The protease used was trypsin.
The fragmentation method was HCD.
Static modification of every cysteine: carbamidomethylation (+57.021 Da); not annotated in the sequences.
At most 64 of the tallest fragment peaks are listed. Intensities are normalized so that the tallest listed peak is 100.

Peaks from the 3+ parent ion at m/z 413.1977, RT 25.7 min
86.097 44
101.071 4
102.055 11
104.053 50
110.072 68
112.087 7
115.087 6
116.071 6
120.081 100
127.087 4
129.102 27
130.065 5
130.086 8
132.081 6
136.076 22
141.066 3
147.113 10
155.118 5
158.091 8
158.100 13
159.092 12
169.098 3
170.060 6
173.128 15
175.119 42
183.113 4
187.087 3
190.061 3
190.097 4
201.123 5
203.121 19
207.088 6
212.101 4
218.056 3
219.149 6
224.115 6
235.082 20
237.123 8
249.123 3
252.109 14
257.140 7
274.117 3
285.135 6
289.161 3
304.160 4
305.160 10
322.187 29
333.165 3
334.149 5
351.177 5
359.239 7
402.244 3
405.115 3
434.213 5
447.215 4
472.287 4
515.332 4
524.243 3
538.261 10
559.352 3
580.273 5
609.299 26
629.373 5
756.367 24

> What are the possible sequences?
MVNHFASEFR
Match probability: 99%

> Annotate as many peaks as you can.
y1 +R 175.119
y2 +F 322.187
y4 +SE 538.261
y5 +A 609.299
y6 +F 756.367
y7²⁺ +H 447.215
y1-NH3 158.091
y2-NH3 305.160
a2 203.121
NH-CO internal 224.115
NH internal 252.109
HF-CO internal 257.140
HF internal 285.135
VNH internal 351.177
Imm-E 102.055
Imm-M 104.053
Imm-H 110.072
Imm-R-NH3 112.087
Imm-F 120.081

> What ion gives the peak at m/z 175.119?
Peak at m/z 175.119, assigned y1: the last residue (R), charge 1+.

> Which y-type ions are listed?
y1, y2, y4, y5, y6 and y7.

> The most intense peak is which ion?
Ion: Imm-F. m/z: 120.081. Corresponds to the immonium ion of phenylalanine.